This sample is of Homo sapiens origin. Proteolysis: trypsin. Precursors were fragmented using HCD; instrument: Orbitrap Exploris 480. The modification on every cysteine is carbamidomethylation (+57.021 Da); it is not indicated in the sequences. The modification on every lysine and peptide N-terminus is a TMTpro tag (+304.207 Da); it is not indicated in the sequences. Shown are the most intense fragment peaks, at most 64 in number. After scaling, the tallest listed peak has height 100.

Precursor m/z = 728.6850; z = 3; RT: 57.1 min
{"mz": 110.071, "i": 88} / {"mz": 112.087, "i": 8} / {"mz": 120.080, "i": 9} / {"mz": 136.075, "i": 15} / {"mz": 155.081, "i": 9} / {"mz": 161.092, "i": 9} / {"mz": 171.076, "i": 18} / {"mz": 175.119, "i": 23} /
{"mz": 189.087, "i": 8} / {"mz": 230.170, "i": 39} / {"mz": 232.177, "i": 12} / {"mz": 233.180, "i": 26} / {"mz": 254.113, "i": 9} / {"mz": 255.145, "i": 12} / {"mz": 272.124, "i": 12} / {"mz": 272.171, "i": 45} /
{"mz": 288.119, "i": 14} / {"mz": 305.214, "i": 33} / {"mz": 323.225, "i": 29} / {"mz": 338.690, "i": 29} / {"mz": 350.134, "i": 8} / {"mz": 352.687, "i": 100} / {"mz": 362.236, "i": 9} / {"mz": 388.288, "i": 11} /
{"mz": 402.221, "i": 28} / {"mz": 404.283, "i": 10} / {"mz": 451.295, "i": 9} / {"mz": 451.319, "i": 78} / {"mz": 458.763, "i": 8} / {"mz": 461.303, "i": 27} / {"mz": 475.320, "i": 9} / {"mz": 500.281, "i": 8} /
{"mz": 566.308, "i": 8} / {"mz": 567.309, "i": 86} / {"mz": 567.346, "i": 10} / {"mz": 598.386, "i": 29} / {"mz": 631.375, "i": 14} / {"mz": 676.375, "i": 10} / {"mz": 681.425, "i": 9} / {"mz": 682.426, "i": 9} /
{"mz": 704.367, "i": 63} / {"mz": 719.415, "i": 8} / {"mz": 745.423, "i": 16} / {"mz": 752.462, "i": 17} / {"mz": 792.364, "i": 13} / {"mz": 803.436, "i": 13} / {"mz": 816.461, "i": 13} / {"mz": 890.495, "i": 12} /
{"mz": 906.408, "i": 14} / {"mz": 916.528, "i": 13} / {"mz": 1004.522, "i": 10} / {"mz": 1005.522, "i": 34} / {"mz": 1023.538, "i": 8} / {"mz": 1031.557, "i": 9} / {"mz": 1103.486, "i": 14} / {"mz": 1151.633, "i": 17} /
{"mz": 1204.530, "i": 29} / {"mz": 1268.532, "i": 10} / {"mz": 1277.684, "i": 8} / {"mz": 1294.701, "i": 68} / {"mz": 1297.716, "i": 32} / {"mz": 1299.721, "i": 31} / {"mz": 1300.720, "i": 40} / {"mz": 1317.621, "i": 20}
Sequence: FDHVITNM[+15.9949]NNNYEPR
Certainty: very high
Mods: oxidation on M8 | Elemental formula: C88[13C]7H143N25[15N]2O30S | Calculated mass: 2183.0390 Da | Mass error: -2.7 ppm | Share of listed intensity explained: 47% | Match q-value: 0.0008 | From protein: Complement C1q subcomponent subunit B (C1QB, P02746) | Position in protein: 142-156 | Organism: Homo sapiens | Neutral mass: 2183.033 Da
Matched peaks:
175.119  y1 +R
272.171  y2 +P
792.364  y6
906.408  y7 +N
1268.532  y10 +TNM[+15.9949]
567.309  b2 +FD
704.367  b3 +H
352.687  b3^2+
803.436  b4 +V
402.221  b4^2+
916.528  b5 +I
458.763  b5^2+
566.308  b7^2+ +TN
255.145  y2-17
1103.486  y9-64
1204.530  y10-64
1317.621  y11-64
500.281  b6-18^2+
676.375  a3
110.071  H immonium
112.087  R-17 immonium
120.080  F immonium
136.075  Y immonium
305.214  tag ion